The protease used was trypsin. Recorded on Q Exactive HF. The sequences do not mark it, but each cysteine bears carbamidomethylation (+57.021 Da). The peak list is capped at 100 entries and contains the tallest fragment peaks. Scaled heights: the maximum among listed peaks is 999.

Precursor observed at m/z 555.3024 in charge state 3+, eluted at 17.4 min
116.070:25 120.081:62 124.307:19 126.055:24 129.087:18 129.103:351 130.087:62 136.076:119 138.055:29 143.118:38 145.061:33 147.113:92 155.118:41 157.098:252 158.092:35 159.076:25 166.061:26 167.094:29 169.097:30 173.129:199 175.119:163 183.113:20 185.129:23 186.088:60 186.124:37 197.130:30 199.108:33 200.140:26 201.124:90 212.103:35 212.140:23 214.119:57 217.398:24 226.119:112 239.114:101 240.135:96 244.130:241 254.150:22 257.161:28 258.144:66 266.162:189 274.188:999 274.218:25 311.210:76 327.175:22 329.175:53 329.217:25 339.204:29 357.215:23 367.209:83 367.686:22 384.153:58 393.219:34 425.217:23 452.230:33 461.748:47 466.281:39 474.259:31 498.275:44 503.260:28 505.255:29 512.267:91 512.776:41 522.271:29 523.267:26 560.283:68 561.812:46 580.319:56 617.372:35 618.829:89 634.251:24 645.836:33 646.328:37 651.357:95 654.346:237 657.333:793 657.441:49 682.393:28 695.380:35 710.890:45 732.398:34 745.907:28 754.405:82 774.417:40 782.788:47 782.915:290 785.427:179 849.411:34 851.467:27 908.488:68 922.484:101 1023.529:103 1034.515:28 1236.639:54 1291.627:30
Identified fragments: 274.188 (y2+) | 657.333 (y7+) | 129.103 (a2+) | 782.915 (y16++) | 157.098 (b2+) | 244.130 (b3+) | 654.346 (y13++) | 173.129 (int. SL-CO) | 266.162 (int. HK) | 785.427 (y8+) | 175.119 (y1+) | 226.119 (b3-H2O+) | 1023.529 (y10+) | 239.114 (int. TH) | 922.484 (y9+) | 240.135 (int. GSL-H2O) | 512.267 (y10++) | 201.124 (int. SL) | 618.829 (y12++) | 367.209 (int. THK) | 754.405 (y15++) | 560.283 (y6+) | 258.144 (int. GSL) | 186.088 (int. AN) | 384.153 (int. PGGGD) | 214.119 (int. NV) | 1236.639 (y12+) | 329.175 (y7++) | 461.748 (y9++) | 561.812 (y11++) | 710.890 (y14++) | 466.281 (int. VTHK) | 186.124 (int. NV-CO) | 212.103 (int. PGG) | 158.092 (y1-NH3+) | 393.219 (y8++) | 645.836 (y13-NH3++) | 145.061 (int. GS) | 452.230 (int. NVTH) | 474.259 (y14+++) | 339.204 (b4-H2O+) | 257.161 (y2-NH3+) | 503.260 (y5+) | 329.217 (a4+) | 185.129 (int. LA) | 357.215 (b4+) | 183.113 (int. SL-H2O)
Ranking: {"VGSLANVTHKPGGGDVR": 0.99}
Formula: C70H118N24O23; Calculated monoisotopic mass: 1662.8802 Da; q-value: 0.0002; Residues whose order the peaks leave open: G13-D15